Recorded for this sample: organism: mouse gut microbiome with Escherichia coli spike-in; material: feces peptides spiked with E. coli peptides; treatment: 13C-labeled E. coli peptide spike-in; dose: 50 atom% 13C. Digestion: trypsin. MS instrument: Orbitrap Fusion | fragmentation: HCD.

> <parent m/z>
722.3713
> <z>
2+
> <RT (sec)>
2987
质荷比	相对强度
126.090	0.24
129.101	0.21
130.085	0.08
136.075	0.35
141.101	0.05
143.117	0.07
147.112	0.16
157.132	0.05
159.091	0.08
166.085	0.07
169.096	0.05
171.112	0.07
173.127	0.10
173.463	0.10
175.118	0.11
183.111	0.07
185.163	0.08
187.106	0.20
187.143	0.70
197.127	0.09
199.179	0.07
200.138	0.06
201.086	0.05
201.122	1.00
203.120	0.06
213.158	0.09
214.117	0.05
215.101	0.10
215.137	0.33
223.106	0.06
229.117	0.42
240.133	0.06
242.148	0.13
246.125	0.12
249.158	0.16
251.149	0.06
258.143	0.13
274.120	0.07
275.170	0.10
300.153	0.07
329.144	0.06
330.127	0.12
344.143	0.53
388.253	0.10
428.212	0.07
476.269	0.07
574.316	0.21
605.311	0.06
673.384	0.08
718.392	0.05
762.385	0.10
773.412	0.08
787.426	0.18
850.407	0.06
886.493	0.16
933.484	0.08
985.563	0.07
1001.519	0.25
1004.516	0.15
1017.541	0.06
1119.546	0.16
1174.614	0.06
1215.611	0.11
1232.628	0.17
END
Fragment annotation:
y1-H2O: 129.10
y1-NH3: 130.09
y1: 147.11
a2: 201.12
b2: 229.12
y2-NH3: 258.14
y2: 275.17
internal-GEI: 300.15
internal-DVN: 329.14
internal-DVD: 330.13
b3: 344.14
y3: 388.25
internal-VDVN: 428.21
y5: 574.32
y6: 673.38
y7: 787.43
y8: 886.49
y9: 1001.52
y11: 1215.61
Potential peptides:
  DIDVDVNVGEIQK (99%)
Modified residues: none
Theoretical neutral mass: 1442.7253 Da
Error: +1.9 ppm
Matched intensity: 44%
Bonds covered: 10 of 12
Neutral mass: 1442.728 Da